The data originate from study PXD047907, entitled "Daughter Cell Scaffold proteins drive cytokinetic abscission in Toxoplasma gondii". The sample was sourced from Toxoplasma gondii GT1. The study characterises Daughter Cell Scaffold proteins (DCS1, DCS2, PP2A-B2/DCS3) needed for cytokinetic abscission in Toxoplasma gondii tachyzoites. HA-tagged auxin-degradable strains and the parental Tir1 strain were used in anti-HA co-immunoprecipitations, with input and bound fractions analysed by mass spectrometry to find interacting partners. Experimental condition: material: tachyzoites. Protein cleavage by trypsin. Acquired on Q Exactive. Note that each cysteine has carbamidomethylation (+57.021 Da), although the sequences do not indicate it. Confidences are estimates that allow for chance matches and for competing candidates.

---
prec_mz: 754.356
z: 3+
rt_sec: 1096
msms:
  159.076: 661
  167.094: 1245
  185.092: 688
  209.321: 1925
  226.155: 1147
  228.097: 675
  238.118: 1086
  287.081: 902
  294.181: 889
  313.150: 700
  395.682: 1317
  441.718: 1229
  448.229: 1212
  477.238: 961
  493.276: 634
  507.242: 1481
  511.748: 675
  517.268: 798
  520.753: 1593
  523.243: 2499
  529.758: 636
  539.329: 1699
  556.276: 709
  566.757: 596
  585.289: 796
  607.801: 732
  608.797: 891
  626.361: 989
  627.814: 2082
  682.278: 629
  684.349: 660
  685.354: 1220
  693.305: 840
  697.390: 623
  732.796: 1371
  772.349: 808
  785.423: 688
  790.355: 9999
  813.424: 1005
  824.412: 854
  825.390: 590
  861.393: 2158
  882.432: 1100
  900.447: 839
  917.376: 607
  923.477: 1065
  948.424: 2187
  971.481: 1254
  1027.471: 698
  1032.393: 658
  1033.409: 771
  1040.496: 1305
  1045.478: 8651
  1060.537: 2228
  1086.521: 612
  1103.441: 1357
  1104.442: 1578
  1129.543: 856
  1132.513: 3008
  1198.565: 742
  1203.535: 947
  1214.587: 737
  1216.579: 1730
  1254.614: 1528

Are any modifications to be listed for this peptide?
No, none to report.

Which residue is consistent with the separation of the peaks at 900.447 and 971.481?
The residue matching the gap of 71.034 is alanine (A), residue mass 71.037.

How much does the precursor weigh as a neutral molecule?
The value is 2260.046 Da, the product of (m/z − 1.00728) and 3.

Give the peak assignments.
int. SA	159.076
int. SP	185.092
int. SAPG	313.150
y8++	395.682
b10-H2O++	441.718
b11-H2O++	477.238
y5	507.242
b5	517.268
b12-H2O++	520.753
y11++	523.243
b12++	529.758
b13-H2O++	556.276
y12++	566.757
b14++	608.797
b7	685.354
y7	693.305
y8-H2O	772.349
y8	790.355
y9	861.393
b10-H2O	882.432
b10	900.447
y10	948.424
b11	971.481
y11-H2O	1027.471
b12-H2O	1040.496
y11	1045.478
b13	1129.543
y12	1132.513
b14-H2O	1198.565
y13	1203.535
b14	1216.579

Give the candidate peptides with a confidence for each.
{"KATDTPAAGSASASPSAPGESGSEK": "confident, 99%"}

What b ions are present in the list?
b5, b7, b10, b11, b12, b13 and b14.

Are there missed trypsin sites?
1 found, after K1.

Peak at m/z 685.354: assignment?
What appears at m/z 685.354 is b7, namely the first 7 residues (KATDTPA), charge 1+.